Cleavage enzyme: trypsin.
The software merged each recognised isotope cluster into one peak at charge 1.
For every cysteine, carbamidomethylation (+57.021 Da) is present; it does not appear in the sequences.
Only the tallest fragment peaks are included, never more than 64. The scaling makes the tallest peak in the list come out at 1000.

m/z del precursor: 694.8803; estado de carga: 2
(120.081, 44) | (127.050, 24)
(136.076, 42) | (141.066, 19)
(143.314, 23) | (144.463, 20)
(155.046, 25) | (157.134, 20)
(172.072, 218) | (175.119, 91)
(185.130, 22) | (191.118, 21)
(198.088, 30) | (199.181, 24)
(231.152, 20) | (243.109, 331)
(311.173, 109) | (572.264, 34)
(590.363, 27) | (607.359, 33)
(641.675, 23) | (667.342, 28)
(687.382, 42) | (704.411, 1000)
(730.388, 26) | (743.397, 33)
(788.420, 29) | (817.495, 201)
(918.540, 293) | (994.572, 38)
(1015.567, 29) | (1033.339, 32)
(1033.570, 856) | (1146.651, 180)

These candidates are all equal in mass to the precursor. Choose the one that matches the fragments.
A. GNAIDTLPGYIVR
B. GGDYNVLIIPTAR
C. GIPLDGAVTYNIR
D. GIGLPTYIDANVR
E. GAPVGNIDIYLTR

Option A: GNAIDTLPGYIVR.

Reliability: very strong, 99%
Matched peaks: {"y6": 704.41, "y9": 1033.57, "b3": 243.11, "y8": 918.54, "b2": 172.07, "y7": 817.50, "y10": 1146.65, "y1": 175.12, "imm Y": 136.08, "y6-NH3": 687.38, "b6": 572.26, "y5": 607.36, "y9-H2O": 1015.57, "b7-H2O": 667.34, "b2-NH3": 155.05, "internal AI": 185.13, "internal AI-CO": 157.13}